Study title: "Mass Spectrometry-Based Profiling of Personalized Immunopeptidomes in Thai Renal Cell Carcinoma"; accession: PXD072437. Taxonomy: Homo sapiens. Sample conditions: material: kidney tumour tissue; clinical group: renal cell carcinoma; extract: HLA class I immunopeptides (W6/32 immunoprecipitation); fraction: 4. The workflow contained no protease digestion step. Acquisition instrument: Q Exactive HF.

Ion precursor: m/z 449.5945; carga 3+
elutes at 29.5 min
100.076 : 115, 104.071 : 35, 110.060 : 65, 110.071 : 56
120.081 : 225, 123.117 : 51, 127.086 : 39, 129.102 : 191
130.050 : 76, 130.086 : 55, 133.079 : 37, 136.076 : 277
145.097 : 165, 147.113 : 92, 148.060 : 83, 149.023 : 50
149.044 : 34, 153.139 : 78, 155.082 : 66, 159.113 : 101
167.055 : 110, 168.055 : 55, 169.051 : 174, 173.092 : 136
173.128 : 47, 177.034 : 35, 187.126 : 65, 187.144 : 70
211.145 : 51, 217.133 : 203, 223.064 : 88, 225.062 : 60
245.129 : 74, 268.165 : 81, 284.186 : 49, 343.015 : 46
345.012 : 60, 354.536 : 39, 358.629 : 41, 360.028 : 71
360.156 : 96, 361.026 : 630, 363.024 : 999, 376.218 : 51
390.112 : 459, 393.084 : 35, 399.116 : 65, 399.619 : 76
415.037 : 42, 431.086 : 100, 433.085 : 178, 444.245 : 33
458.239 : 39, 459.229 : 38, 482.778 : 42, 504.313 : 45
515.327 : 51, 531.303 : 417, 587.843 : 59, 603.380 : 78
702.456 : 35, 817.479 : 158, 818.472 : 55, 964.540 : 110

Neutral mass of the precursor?
1345.762 Da, i.e. (m/z − 1.00728) × 3.

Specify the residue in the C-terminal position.
Residue: lysine (K).

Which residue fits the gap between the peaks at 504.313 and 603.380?
The two peaks differ by 99.067; this matches valine (V), residue mass 99.068.

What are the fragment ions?
147.113 y(1) | 376.218 y(3) | 504.313 y(4) | 603.380 y(5) | 702.456 y(6) | 817.479 y(7) | 964.540 y(8) | 482.778 y(8)(2+) | 531.303 y(9)(2+) | 354.536 y(9)(3+) | 587.843 y(10)(2+) | 173.092 b(2) | 129.102 y(1)-H2O | 130.086 y(1)-NH3 | 155.082 b(2)-H2O | 268.165 b(3)-H2O | 145.097 a(2) | 360.156 internal PFD | 120.081 Imm-F

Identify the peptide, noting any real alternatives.
1) ATLPFDVVKTQK (confidence 99%)